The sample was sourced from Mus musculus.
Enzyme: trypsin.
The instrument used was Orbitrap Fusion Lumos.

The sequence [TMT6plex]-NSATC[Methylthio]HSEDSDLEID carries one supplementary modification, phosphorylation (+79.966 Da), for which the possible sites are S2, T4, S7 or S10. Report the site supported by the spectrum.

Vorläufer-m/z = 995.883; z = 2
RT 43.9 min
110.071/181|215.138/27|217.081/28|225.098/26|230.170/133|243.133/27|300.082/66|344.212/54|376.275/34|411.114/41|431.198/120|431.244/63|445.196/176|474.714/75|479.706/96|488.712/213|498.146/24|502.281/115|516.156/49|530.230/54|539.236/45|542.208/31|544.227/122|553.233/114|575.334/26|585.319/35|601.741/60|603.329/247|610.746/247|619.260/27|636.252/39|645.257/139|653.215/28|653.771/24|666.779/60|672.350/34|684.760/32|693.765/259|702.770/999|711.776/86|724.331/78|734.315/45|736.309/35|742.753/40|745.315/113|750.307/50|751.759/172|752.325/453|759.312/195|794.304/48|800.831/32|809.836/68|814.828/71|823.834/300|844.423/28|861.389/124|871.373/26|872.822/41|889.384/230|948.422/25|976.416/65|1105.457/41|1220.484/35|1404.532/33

The modification resides on S10; written in full, [TMT6plex]-NSATC[Methylthio]HSEDS[Phospho]DLEID. b7++ at 488.712, b8++ at 553.233 and b9++ at 610.746 can be explained by S10 but not by S7. b4 at 603.329, b9++ at 610.746 and b5 at 752.325 will fit S10 but will not fit T4. Agreement with b4 at 603.329, b9++ at 610.746 and b5 at 752.325 is found for S10 but not for S2.

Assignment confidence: high, 99%
Assigned peaks: b1 = 344.21; b2 = 431.24; b3 = 502.28; b4 = 603.33; b5 = 752.33; b6 = 889.38; b7 = 976.42; b7++ = 488.71; b8 = 1105.46; b8++ = 553.23; b9 = 1220.48; b9++ = 610.75; b11++ = 751.76; b13++ = 872.82; b4-H2O = 585.32; b5-H2O = 734.32; b6-H2O = 871.37; b7-H2O++ = 479.71; b8-H2O++ = 544.23; b9-H2O++ = 601.74; b10-H3PO4++ = 645.26; b11-H3PO4 = 1404.53; b11-H3PO4++ = 702.77; b11-H2O++ = 742.75; b12-H3PO4++ = 759.31; b13-H3PO4++ = 823.83; a4 = 575.33; a5 = 724.33; a6 = 861.39; a7 = 948.42; internal LE-CO = 215.14; internal SE = 217.08; internal HS = 225.10; internal LE = 243.13; immonium H = 110.07; whole tag = 230.17